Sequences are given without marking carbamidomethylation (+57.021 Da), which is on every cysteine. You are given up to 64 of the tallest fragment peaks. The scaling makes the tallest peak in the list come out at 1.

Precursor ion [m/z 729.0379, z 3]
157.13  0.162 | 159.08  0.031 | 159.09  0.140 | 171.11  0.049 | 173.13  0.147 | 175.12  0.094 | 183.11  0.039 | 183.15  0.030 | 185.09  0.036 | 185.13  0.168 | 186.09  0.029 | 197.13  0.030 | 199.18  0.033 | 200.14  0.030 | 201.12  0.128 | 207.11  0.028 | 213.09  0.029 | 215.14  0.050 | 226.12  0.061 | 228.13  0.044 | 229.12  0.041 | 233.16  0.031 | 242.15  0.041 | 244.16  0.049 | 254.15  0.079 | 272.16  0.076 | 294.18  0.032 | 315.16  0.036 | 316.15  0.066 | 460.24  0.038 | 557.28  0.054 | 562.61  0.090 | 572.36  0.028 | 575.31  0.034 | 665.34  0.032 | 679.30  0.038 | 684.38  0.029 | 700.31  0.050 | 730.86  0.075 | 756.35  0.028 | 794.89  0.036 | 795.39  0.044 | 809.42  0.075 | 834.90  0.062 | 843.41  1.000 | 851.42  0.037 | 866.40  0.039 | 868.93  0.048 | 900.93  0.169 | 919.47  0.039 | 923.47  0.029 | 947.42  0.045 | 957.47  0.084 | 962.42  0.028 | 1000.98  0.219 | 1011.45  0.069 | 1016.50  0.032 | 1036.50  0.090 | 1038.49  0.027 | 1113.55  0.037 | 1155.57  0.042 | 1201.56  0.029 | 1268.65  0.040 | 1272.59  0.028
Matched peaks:
- 175.12: y1 +R
- 572.36: y4 +IRQ
- 665.34: y10²⁺
- 730.86: y11²⁺ +M
- 794.89: y12²⁺ +Q
- 843.41: y13²⁺ +P
- 900.93: y14²⁺ +D
- 957.47: y15²⁺ +L
- 1000.98: y16²⁺ +S
- 1036.50: y17²⁺ +A
- 185.13: b2 +LA
- 272.16: b3 +S
- 684.38: y5-NH3
- 834.90: y13-NH3²⁺
- 254.15: b3-H2O
- 157.13: a2
- 244.16: a3
- 159.08: int AS
- 173.13: int SL-CO
- 183.11: int SL-H2O
- 185.09: int DP-CO
- 201.12: int SL
- 213.09: int DP
- 226.12: int PQ
- 229.12: int LD
- 316.15: int SLD
- 795.39: y12²⁺ 13C
Likeliest peptide: LASLDPQMEQEIEEIRQR
Certainty: 0.99
Mods: none; Precursor error: +3.4 ppm; Share of listed intensity explained: 66%; Bonds covered: 10 of 17; Measured neutral mass: 2184.092 Da; Residues the ladder does not order: E9-E14, I15-Q17

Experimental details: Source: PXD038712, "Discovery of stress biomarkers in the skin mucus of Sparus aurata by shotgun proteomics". The specimen is from Sparus aurata. Proteolysis: trypsin. Data were collected on Q Exactive.